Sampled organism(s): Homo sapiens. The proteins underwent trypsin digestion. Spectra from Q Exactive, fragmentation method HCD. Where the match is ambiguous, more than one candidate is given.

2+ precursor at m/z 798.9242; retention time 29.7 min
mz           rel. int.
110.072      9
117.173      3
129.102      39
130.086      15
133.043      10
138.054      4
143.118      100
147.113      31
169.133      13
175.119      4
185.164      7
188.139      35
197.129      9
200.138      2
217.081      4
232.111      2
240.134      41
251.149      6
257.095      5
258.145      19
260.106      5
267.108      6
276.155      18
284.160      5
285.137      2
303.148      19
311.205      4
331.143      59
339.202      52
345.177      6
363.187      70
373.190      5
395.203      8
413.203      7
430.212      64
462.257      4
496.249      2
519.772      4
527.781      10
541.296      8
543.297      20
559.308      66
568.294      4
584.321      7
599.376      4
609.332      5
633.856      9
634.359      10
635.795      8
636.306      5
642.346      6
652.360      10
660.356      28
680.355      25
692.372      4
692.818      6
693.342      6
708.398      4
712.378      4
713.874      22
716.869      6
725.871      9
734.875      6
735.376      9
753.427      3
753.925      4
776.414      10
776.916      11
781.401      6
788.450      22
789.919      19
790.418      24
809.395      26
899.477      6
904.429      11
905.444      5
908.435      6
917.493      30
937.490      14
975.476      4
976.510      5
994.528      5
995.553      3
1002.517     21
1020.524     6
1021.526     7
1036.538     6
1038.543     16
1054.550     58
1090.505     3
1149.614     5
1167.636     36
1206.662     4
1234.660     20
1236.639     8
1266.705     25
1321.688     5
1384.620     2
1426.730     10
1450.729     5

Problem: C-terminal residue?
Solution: Lysine, i.e. K.

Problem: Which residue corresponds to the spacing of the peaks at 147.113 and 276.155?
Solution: The step is 129.042; glutamate (E) has residue mass 129.043 and matches it.

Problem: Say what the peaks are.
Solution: 147.11 (y(1) +K), 276.16 (y(2) +E), 363.19 (y(3) +S), 462.26 (y(4) +V), 559.31 (y(5) +P), 660.36 (y(6) +T), 788.45 (y(7) +K), 917.49 (y(8) +E), 1054.55 (y(9) +H), 527.78 (y(9)++), 1167.64 (y(10) +L), 584.32 (y(10)++), 1266.71 (y(11) +V), 633.86 (y(11)++), 1426.73 (y(12) +C(+57.02)), 713.87 (y(12)++), 331.14 (b(2) +(+57.02)-LC(+57.02)), 430.21 (b(3) +V), 543.30 (b(4) +L), 680.36 (b(5) +H), 809.40 (b(6) +E), 937.49 (b(7) +K), 1038.54 (b(8) +T), 519.77 (b(8)++), 568.29 (b(9)++ +P), 1234.66 (b(10) +V), 1321.69 (b(11) +S), 1450.73 (b(12) +E), 725.87 (b(12)++), 129.10 (y(1)-H2O), 130.09 (y(1)-NH3), 258.15 (y(2)-H2O), 345.18 (y(3)-H2O), 541.30 (y(5)-H2O), 642.35 (y(6)-H2O), 899.48 (y(8)-H2O), 1036.54 (y(9)-H2O), 1020.52 (b(8)-H2O), 716.87 (b(12)-H2O++), 143.12 (a(1)), 303.15 (a(2)), 652.36 (a(5)), 781.40 (a(6)), 1206.66 (a(10)), 789.92 (parent-H2O++), 169.13 (int PV-CO), 197.13 (int PV), 217.08 (int SE), 232.11 (int C(+57.02)V-CO), 251.15 (int LH), 260.11 (int C(+57.02)V), 267.11 (int HE), 284.16 (int PVS), 373.19 (int C(+57.02)VL), 395.20 (int HEK), 413.20 (int PVSE), 496.25 (int HEKT), 110.07 (immonium H), 133.04 (immonium C(cam)), 634.36 (y(11)++ iso1), 790.42 (parent-H2O++ iso1), 1021.53 (b(8)-H2O iso1)

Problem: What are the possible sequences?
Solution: (+57.02)-LC(+57.02)VLHEKTPVSEK
P(correct): 0.90

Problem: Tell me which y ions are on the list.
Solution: y1, y2, y3, y4, y5, y6, y7, y8, y9, y10, y11 and y12.